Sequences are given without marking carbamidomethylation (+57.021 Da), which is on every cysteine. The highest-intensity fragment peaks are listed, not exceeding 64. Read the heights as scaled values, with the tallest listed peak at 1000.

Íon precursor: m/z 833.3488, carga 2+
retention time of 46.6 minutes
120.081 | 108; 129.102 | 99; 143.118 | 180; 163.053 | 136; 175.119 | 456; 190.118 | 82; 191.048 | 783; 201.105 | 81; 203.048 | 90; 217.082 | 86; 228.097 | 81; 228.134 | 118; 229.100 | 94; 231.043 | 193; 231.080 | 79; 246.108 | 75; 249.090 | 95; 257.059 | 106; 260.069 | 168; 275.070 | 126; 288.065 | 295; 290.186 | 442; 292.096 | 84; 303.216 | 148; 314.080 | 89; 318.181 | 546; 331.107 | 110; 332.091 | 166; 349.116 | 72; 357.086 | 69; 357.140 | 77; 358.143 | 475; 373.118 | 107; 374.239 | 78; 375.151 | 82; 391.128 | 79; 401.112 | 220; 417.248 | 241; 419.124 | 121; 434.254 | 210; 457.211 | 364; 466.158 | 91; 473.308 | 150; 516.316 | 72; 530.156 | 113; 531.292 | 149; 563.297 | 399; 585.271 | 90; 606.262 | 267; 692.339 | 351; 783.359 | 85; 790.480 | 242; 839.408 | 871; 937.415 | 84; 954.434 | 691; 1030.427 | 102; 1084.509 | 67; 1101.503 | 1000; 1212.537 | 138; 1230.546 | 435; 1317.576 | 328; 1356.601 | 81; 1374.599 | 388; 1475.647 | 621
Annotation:
y1 +R 175.119
y2 +K 303.216
y3 +M 434.254
y4 +E 563.297
y5 +E 692.339
y6 +F 839.408
y7 +D 954.434
y8 +F 1101.503
y9 +E 1230.546
y10 +S 1317.576
y11 +G 1374.599
y12 +T 1475.647
b1 +[Carbamyl]-M[Oxidation] 191.048
b2 +T 292.096
b3 +G 349.116
y7-17 937.415
y9-18 1212.537
y11-18 1356.601
b2-64 228.097
b3-18 331.107
a1 163.053
internal SE 217.082
internal TGS 246.108
internal TGSE 375.151
immonium F 120.081
Potential peptides:
- [Carbamyl]-M[Oxidation]TGSEFDFEEMKR: 99%
Modifications: carbamylation on the N-terminus and oxidation on M1 | Elemental formula: C69H104N18O26S2 | Calculated monoisotopic mass: 1664.6811 Da | Error: +1.2 ppm | Bond coverage: 12 of 12 | Precursor neutral mass: 1664.683 Da

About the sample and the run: The sample is from Homo sapiens. Experimental condition: clinical group: histologically normal; time: adult; material: monocytes; extract: basic reversed-phase peptide fractionation; method: basic reversed-phase fractionation, LTQ Orbitrap Elite; fraction: 18. Protease: trypsin. Fragmentation method: HCD.